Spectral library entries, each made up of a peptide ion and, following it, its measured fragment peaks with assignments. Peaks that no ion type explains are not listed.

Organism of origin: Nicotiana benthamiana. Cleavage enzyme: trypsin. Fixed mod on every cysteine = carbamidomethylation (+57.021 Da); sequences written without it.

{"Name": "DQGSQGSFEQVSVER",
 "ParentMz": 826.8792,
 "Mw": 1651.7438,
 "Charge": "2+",
 "msms": [[388.142, 17, "b4"], [403.230, 11, "y3"], [490.259, 81, "y4"], [498.188, 10, "b5-H2O"], [556.206, 18, "b6-NH3"], [573.227, 15, "b6"], [589.331, 33, "y5"], [633.304, 12, "y11^2"], [643.234, 12, "b7-NH3"], [660.253, 11, "b7"], [717.380, 25, "y6"], [846.437, 51, "y7"], [993.499, 62, "y8"], [1064.430, 16, "b10"], [1080.529, 26, "y9"], [1137.552, 100, "y10"], [1163.496, 14, "b11"], [1409.660, 52, "y13"]]}
Probability: 99%

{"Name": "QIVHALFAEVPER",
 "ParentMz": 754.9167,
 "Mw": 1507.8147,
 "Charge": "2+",
 "msms": [[401.216, 14, "y3"], [478.283, 17, "b4"], [500.280, 49, "y4"], [549.320, 19, "b5"], [584.801, 4, "y10^2"], [700.362, 38, "y6"], [746.397, 30, "precursor-NH3^2"], [847.436, 2, "y7"], [960.514, 23, "y8"], [1009.550, 14, "b9"], [1031.557, 11, "y9"], [1168.612, 15, "y10"], [1508.822, 100, "precursor"]]}
Probability: 99%

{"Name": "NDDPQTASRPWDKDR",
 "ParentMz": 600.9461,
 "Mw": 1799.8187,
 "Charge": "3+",
 "msms": [[345.102, 2, "b3"], [530.267, 2, "y8^2"], [565.789, 2, "y9^2"], [680.341, 2, "y11^2"], [1231.610, 7, "y10"], [1456.733, 29, "y12"], [1571.759, 14, "y13"], [1686.793, 4, "y14"], [1800.829, 100, "precursor"]]}
Probability: 99%

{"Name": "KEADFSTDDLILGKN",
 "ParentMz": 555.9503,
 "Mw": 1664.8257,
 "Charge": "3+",
 "msms": [[240.133, 8, "b2-H2O"], [318.176, 15, "y3"], [332.110, 7, "int. TDD"], [381.672, 12, "b7-NH3^2"], [431.263, 31, "y4"], [444.201, 9, "b4"], [544.346, 51, "y5"], [591.285, 6, "b5"], [618.292, 9, "b11^2"], [657.424, 4, "y6"], [660.309, 10, "b6-H2O"], [665.829, 8, "b12-H2O^2"], [678.318, 6, "b6"], [761.347, 4, "b7-H2O"], [779.363, 31, "b7"], [1009.413, 100, "b9"], [1105.485, 7, "b10-NH3"], [1122.493, 60, "b10"], [1235.582, 3, "b11"]]}
Probability: 99%